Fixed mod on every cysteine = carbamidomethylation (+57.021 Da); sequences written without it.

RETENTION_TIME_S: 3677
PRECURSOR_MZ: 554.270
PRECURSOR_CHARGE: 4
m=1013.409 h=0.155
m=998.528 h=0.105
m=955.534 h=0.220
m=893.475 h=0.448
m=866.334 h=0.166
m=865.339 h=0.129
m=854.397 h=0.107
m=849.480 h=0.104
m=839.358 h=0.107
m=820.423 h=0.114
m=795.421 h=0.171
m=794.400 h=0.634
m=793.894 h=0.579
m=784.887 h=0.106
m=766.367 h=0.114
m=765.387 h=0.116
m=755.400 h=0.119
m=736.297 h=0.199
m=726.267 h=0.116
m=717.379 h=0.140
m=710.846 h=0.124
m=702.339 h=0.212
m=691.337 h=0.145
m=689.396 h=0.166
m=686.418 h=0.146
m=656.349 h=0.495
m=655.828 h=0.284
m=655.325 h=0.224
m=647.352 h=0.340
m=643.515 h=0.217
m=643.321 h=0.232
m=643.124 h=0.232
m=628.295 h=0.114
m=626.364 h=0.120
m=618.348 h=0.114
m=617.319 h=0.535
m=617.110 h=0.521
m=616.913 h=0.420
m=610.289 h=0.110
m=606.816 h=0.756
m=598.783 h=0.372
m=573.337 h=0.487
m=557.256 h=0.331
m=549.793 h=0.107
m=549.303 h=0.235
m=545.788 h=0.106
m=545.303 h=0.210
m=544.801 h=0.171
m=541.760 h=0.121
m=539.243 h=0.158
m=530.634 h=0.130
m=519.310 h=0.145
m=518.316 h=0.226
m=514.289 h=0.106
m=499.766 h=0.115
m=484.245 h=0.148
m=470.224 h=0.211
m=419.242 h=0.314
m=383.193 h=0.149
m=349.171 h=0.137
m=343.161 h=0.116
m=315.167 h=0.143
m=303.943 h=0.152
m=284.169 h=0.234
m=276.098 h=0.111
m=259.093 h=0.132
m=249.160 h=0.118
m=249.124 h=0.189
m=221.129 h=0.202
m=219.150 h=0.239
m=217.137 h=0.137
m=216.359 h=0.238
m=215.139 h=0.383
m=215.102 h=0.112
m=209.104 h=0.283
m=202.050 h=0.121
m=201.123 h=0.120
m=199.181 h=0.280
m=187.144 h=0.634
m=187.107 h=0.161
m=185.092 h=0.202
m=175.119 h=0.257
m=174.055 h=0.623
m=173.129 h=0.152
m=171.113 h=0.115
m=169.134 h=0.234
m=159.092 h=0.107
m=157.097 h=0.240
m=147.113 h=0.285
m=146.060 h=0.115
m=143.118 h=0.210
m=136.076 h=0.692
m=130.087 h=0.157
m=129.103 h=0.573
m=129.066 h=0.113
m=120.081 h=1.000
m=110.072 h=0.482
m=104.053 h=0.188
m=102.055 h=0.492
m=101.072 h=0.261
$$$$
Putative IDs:
1. SPVADSAGW(diox)VDVDKETLQHK [probable, 90%]
PTMs: dioxidation on W9 | Theoretical neutral mass: 2213.0600 Da | Bonds covered: 13 of 19 | Source protein: Sulfide:quinone oxidoreductase, mitochondrial (Sqor, Q9R112) | Protein's organism: Mus musculus | Neutral mass: 2213.051 Da
Fragment ions: 101.072 is Q immonium, 102.055 is E immonium, 110.072 is H immonium, 129.103 is y1-H2O, 130.087 is y1-NH3, 147.113 is y1, 157.097 is a2, 159.092 is W immonium, 185.092 is b2, 284.169 is y2, 383.193 is int PVAD, 470.224 is b5, 499.766 is y8 2+, 539.243 is b6-H2O, 549.303 is y9 2+, 557.256 is b6, 606.816 is y10 2+, 610.289 is b7-H2O, 626.364 is y5, 628.295 is b7, 656.349 is y11 2+, 755.400 is y6, 765.387 is y12 2+, 784.887 is y13-H2O 2+, 793.894 is y13 2+, 794.400 is y13 2+ isotope, 998.528 is y8

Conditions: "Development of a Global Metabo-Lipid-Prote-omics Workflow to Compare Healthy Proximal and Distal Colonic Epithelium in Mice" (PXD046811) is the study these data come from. The sample was prepared from Mus musculus. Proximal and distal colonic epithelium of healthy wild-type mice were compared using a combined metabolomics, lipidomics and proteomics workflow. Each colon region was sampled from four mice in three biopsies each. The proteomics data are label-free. The sample: genotype: wild type; health: healthy. Proteins were subjected to digestion with trypsin. Instrument and fragmentation method: Q Exactive HF-X, HCD.